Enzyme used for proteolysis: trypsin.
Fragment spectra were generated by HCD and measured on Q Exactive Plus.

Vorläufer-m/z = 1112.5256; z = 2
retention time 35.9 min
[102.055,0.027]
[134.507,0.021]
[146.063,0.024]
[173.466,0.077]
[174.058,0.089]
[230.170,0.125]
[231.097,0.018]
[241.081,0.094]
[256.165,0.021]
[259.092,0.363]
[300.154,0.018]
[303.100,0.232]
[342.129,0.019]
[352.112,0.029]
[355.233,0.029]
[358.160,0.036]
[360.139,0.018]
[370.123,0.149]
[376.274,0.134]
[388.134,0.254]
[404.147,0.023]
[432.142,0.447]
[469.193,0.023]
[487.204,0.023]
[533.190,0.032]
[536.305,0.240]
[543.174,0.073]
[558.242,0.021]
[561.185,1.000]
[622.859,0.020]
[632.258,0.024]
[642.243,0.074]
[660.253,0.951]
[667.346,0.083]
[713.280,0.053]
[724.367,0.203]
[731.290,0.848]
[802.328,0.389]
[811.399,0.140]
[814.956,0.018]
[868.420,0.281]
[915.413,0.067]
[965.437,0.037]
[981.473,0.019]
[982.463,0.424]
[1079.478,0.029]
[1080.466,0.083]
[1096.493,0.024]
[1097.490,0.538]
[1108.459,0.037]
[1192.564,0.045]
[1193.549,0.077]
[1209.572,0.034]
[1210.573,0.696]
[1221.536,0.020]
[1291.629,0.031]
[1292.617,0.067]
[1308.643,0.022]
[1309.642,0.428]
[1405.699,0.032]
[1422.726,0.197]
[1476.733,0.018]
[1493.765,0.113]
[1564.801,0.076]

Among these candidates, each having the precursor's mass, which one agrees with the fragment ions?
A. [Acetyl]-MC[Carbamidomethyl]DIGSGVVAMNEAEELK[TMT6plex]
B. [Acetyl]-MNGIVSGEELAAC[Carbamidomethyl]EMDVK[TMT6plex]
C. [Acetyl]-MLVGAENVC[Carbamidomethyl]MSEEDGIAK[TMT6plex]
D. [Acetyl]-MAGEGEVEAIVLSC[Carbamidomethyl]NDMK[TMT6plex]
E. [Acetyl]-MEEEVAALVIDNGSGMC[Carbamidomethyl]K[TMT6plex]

Best fit: E
Matched b and y ions stand at 2 for A, 2 for B, 2 for C, 2 for D and 21 for E.

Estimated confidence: 99%
What each peak is: {"imm E": 102.055, "a1": 146.063, "b1": 174.058, "intact tag": 230.170, "internal EE-CO": 231.097, "internal EE-H2O": 241.081, "internal AAL": 256.165, "internal EE": 259.092, "internal EVA": 300.154, "b2": 303.100, "internal VAAL": 355.233, "internal EEV": 358.160, "internal EEE-H2O": 370.123, "y1": 376.274, "internal EEE": 388.134, "a3": 404.147, "b3": 432.142, "internal EEEV": 487.204, "a4": 533.190, "y2": 536.305, "b4-H2O": 543.174, "b4": 561.185, "a5": 632.258, "b5-H2O": 642.243, "b5": 660.253, "y3": 667.346, "b6-H2O": 713.280, "y4": 724.367, "b6": 731.290, "b7": 802.328, "y5": 811.399, "y6": 868.420, "b8": 915.413, "y7-NH3": 965.437, "y7": 982.463, "y8-H2O": 1079.478, "y8-NH3": 1080.466, "y8": 1097.490, "y9-H2O": 1192.564, "y9-NH3": 1193.549, "y9": 1210.573, "y10-H2O": 1291.629, "y10-NH3": 1292.617, "y10": 1309.642, "y11-NH3": 1405.699, "y11": 1422.726, "y12-NH3": 1476.733, "y12": 1493.765, "y13": 1564.801}